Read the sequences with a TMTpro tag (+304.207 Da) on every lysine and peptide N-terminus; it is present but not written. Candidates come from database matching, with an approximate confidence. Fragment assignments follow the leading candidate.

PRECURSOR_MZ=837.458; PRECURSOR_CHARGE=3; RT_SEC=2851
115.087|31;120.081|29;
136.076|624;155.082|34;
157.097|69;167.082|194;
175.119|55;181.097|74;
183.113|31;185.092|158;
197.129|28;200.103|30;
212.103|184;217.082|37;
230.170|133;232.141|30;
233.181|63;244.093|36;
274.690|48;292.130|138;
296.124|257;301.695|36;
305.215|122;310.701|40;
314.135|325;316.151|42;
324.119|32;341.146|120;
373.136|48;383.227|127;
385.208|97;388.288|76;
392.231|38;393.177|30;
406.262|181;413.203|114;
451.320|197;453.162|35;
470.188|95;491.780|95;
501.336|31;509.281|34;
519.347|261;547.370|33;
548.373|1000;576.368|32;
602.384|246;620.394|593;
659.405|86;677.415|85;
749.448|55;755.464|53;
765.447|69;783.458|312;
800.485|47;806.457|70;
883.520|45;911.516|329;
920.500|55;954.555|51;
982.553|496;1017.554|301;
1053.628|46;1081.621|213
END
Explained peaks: 451.32 is y1 +K, 548.37 is y2 +P, 274.69 is y2++, 677.42 is y3 +E, 806.46 is y4 +E, 920.50 is y5 +N, 1017.55 is y6 +P, 509.28 is y6++, 406.26 is b1 +T, 519.35 is b2 +I, 620.39 is b3 +T, 783.46 is b4 +Y, 911.52 is b5 +Q, 982.55 is b6 +A, 1081.62 is b7 +V, 659.41 is y3-H2O, 501.34 is b2-H2O, 602.38 is b3-H2O, 765.45 is b4-H2O, 755.46 is a4, 883.52 is a5, 954.56 is a6, 1053.63 is a7, 157.10 is internal PS-CO, 167.08 is internal PS-H2O, 185.09 is internal PS, 197.13 is internal VP, 200.10 is internal QA, 212.10 is internal PN, 217.08 is internal SE, 244.09 is internal NE, 292.13 is internal YQ, 296.12 is internal PSE-H2O, 314.14 is internal PSE, 316.15 is internal SEV, 341.15 is internal PNE, 373.14 is internal NEE, 393.18 is internal TYQ, 413.20 is internal VPSE, 470.19 is internal PNEE, 136.08 is Y immonium, 305.22 is whole tag
Interpretation: TITYQAVPSEVPNEEPK
P(correct): 99%
Modified residues: only the fixed ones | Elemental formula: C100[13C]14H182N22[15N]4O36 | Calculated mass: 2509.3561 Da | Bonds covered: 13 of 16 | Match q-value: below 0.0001 | Source protein: Eukaryotic translation initiation factor 2A (EIF2A, Q9BY44) | Protein positions: 425-441

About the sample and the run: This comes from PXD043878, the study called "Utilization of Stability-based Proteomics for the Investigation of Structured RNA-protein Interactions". The sample was obtained from Homo sapiens. Proteins were cut into peptides with trypsin. The instrument was Orbitrap Exploris 480, and the fragmentation method was HCD.